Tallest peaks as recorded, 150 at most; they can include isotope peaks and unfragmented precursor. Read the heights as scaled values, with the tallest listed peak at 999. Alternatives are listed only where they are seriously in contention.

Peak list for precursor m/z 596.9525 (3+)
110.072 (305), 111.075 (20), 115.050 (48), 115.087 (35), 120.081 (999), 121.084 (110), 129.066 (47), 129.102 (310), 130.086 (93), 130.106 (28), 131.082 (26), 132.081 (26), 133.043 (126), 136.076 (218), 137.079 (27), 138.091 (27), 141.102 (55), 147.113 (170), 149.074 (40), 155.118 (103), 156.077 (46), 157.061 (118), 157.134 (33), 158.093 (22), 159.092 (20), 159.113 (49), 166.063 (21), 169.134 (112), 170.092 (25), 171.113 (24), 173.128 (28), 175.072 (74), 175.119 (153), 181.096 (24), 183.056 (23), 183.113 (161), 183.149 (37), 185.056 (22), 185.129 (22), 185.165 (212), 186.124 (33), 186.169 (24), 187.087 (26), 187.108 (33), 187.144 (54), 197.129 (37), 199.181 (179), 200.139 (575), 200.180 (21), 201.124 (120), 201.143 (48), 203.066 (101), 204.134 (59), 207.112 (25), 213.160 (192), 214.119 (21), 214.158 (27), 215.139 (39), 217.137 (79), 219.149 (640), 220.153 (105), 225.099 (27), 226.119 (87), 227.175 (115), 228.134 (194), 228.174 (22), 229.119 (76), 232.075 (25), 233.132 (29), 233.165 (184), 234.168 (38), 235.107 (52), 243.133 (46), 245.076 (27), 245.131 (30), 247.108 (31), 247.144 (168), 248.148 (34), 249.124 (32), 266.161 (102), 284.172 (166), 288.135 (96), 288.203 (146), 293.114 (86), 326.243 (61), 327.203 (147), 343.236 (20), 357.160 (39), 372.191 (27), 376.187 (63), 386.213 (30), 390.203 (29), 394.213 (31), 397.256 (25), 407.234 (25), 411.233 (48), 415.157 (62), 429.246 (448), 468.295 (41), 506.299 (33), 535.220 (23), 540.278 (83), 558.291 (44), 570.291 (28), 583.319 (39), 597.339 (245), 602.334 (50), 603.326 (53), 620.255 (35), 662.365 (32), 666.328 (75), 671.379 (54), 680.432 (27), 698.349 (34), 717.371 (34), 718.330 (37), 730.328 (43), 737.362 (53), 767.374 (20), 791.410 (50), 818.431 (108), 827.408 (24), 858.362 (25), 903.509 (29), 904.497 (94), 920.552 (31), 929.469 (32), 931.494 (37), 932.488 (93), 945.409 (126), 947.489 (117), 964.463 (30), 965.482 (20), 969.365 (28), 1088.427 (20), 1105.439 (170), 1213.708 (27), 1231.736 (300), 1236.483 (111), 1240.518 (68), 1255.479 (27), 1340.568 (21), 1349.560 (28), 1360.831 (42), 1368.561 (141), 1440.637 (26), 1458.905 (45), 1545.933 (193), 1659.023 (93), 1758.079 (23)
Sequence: NLVILMC[Carbamidomethyl]SC[Carbamidomethyl]DDAIHK
Chance of being right: 0.99
Theoretical neutral mass: 1787.8368 Da | Cleavages seen: 12 of 14 | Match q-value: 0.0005 | Observed mass: 1787.836 Da
Interpreted peaks: 110.072: immonium H; 111.075: immonium H iso1; 129.102: y1-H2O+; 130.086: y1-NH3+; 130.106: y1-H2O+ iso1; 133.043: immonium C(cam); 147.113: y1+; 200.139: a2+; 201.143: a2+ iso1; 228.134: b2+; 266.161: y2-H2O+; 284.172: y2+; 327.203: b3+; 397.256: y3+; 468.295: y4+; 583.319: y5+; 698.349: y6+; 827.408: b7-NH3+; 945.409: y8+; 1105.439: y9+; 1236.483: y10+; 1349.560: y11+

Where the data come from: Species in the dataset: Spodoptera frugiperda and Trichoplusia ni. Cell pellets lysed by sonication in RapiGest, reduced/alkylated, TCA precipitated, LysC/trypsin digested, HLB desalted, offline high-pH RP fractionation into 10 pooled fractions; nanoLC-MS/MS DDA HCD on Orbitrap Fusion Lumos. Experimental condition: strain: Sf21; material: cells; extract: tryptic peptides, high pH reversed-phase prefractionated; method: MaxQuant Andromeda peak list, HCD FTMS. The digest was prepared with trypsin. Fragment m/z values are singly charged equivalents where a charge could be assigned, and as recorded otherwise.